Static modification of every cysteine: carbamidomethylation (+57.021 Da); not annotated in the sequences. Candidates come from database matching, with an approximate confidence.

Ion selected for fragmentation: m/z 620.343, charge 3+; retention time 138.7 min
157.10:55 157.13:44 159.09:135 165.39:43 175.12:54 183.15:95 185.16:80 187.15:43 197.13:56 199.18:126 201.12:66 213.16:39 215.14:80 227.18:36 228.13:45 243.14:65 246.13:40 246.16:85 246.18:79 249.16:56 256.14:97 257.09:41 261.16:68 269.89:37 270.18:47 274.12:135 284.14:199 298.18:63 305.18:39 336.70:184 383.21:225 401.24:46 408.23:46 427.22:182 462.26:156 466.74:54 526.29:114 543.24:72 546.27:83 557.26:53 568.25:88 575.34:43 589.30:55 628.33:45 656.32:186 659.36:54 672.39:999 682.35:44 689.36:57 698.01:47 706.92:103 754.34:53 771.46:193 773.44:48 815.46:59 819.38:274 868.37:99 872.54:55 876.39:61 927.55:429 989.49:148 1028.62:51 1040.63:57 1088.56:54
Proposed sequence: LCPWVYIGVVPISEVK
ID confidence: 0.99
PTMs: only the fixed ones; Explained intensity: 67%; Bonds covered: 11 of 15; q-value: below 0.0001; Organism: Aquifex aeolicus; Neutral mass: 1858.007 Da
Assignments:
157.10	internal-GV
159.09	imm W
197.13	internal-VP
201.12	internal-IS
246.13	a2
246.18	y2
256.14	internal-PW-CO
270.18	internal-IGV
274.12	b2
284.14	internal-PW
298.18	internal-PIS
336.70	y6^2+
383.21	internal-PWV
427.22	internal-PISE
462.26	y4
526.29	internal-PISEV
543.24	internal-CPWV
546.27	internal-PWVY
557.26	b4
575.34	y5
656.32	b5
672.39	y6
771.46	y7
819.38	b6
927.55	y9
989.49	b8
1040.63	y10
1088.56	b9

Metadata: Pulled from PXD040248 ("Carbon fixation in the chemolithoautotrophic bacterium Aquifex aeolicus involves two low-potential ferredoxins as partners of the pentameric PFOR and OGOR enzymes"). The specimen is from Aquifex aeolicus. Recorded for this sample: strain: VF5; material: cells; medium: SME mineral medium with H2/CO2 and thiosulfate; time: late exponential phase; extract: soluble fraction. The digest was prepared with trypsin. Tandem mass spectra were obtained on Q Exactive by means of HCD fragmentation.